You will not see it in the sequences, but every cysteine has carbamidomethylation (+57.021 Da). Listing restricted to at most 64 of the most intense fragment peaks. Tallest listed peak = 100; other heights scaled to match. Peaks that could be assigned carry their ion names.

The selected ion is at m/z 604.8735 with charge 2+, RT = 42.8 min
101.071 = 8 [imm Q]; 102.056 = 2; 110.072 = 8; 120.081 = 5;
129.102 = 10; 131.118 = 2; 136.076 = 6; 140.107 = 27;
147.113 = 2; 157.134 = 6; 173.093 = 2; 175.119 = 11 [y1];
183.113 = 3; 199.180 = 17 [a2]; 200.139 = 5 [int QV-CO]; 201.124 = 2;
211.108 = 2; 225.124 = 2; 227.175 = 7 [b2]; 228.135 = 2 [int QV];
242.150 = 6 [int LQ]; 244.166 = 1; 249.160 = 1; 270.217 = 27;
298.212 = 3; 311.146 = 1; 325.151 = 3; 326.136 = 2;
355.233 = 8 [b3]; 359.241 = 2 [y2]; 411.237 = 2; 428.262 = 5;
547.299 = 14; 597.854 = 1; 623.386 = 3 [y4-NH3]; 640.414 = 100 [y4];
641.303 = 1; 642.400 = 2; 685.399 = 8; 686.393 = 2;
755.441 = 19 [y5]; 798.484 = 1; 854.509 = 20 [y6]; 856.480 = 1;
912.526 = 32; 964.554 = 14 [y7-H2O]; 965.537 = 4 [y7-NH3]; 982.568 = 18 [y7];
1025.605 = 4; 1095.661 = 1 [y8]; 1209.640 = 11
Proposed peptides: {"ILQVDPK[Propionyl]K[Propionyl]R": "90%"}
Error: +3.0 ppm
Cleavages seen: 7 of 8
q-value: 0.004
Protein match: Serine/threonine-protein kinase HRK1 (HRK1, Q08732)
Precursor neutral mass: 1207.732 Da
Stretches of unproven order: P6-K7

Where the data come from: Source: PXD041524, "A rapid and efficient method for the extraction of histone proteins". Organism(s): Saccharomyces cerevisiae. Digestion enzyme: trypsin. Spectra were acquired on Q Exactive HF.